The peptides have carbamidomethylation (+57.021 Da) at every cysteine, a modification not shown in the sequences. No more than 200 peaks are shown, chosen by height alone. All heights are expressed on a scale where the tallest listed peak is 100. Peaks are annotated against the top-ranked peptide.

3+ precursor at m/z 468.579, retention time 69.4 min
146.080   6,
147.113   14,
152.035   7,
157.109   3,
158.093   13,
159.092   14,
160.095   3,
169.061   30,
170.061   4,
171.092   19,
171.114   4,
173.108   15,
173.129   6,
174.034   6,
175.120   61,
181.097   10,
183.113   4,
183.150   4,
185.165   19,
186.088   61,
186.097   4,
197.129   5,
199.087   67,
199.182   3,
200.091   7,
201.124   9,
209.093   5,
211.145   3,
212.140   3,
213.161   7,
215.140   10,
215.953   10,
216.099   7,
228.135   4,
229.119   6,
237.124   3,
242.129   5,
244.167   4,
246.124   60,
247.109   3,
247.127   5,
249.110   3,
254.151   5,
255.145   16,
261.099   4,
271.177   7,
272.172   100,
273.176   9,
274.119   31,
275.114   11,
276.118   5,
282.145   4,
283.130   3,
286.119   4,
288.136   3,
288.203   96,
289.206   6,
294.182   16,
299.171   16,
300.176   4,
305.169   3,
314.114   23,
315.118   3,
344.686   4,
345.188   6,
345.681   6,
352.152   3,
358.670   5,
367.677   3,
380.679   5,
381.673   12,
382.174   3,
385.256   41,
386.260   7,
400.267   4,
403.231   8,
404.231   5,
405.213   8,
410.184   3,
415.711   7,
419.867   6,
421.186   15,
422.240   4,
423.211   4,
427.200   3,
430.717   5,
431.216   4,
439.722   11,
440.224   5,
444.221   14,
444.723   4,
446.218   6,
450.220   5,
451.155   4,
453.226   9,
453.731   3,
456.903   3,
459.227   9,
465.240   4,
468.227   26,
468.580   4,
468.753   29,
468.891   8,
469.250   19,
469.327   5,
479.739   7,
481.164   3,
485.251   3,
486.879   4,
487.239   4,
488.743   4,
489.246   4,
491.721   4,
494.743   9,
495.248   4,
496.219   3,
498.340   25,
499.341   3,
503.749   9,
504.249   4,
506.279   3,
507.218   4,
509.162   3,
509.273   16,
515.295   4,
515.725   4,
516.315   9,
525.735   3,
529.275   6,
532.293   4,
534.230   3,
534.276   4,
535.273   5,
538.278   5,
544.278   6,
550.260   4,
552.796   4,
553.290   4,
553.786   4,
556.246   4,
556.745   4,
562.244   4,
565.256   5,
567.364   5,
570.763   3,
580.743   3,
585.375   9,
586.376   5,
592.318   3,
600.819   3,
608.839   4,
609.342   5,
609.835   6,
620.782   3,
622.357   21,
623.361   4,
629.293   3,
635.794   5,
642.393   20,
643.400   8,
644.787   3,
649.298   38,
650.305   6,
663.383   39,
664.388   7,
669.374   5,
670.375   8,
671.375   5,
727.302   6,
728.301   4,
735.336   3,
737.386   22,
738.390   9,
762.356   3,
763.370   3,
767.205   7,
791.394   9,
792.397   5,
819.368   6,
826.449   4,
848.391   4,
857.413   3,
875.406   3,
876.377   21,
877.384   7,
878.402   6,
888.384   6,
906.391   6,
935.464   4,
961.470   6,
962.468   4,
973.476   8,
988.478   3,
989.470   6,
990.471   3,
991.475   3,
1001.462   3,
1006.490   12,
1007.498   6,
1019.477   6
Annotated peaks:
- 157.11: y1-H2O
- 158.09: a2
- 169.06: b2-NH3
- 175.12: y1
- 186.09: b2
- 228.14: int(VAG)
- 255.15: y2-NH3
- 271.18: a3
- 272.17: y2
- 273.18: y2 isotope
- 282.15: b3-NH3
- 299.17: b3
- 300.18: b3 isotope
- 385.26: y3
- 386.26: y3 isotope
- 430.72: y8-H2O++
- 431.22: y8-H2O++ isotope
- 439.72: y8++
- 440.22: y8++ isotope
- 459.23: y9-H2O++
- 468.58: p+++
- 494.74: y10-H2O++
- 495.25: y10-H2O++ isotope
- 498.34: y4
- 499.34: y4 isotope
- 503.75: y10++
- 504.25: y10++ isotope
- 509.27: b6-NH3
- 544.28: y11-H2O++
- 553.29: y11++
- 553.79: y11++ isotope
- 567.36: y5-H2O
- 585.38: y5
- 586.38: y5 isotope
- 600.82: y12-H2O++
- 642.39: y6
- 643.40: y6 isotope
- 763.37: y7-H2O
- 819.37: b9
- 878.40: a10
- 888.38: b10-H2O
- 906.39: b10
- 935.46: y9
- 988.48: y10-H2O
- 989.47: y10-NH3
- 990.47: y10-NH3 isotope
- 991.48: a11
- 1001.46: b11-H2O
- 1006.49: y10
- 1007.50: y10 isotope
- 1019.48: b11
Top hit: GQLVAGPDGSLLPR + an aluminium ion in place of three protons (+23.958 Da) (site open)
Reliability: 90%
Species: Chlamydomonas reinhardtii

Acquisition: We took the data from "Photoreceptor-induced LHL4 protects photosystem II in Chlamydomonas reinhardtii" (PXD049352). The material is from Chlamydomonas reinhardtii. The sample was digested using trypsin. The instrument used was Orbitrap Exploris 480.